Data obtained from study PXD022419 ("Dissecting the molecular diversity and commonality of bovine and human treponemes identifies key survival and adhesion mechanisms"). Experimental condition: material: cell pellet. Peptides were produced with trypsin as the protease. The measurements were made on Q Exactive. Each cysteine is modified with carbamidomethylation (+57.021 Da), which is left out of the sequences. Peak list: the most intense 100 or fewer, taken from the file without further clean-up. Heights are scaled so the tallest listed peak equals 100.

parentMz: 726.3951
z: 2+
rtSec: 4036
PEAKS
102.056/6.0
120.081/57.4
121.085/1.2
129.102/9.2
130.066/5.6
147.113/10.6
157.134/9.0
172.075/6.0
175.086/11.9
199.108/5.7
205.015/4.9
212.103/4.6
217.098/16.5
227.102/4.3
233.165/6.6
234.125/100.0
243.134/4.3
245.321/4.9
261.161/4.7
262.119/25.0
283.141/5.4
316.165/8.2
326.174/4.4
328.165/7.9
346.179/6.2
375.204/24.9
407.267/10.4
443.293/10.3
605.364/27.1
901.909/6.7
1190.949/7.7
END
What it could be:
* NFLEIETPTFIK: 0.90
Molecular formula: C69H106N14O20 | Backbone bonds with an ion: 5 of 11 | Protein match: Aspartate--tRNA(Asp/Asn) ligase (aspS, A0AA87TEY6) | Location: 163-174 | Observed mass: 1450.776 Da | Residues whose order the peaks leave open: N1-F2, E4-T7, P8-T9, F10-I11
Marked peaks: 102.06 is immonium E; 120.08 is immonium F; 121.09 is immonium F iso1; 129.10 is y1-H2O; 147.11 is y1; 199.11 is internal-TP; 233.17 is internal-FL-CO; 234.13 is a2; 243.13 is internal-LE; 261.16 is internal-FL; 262.12 is b2; 328.17 is internal-PTF-H2O; 346.18 is internal-PTF; 375.20 is b3; 407.27 is y3; 605.36 is y5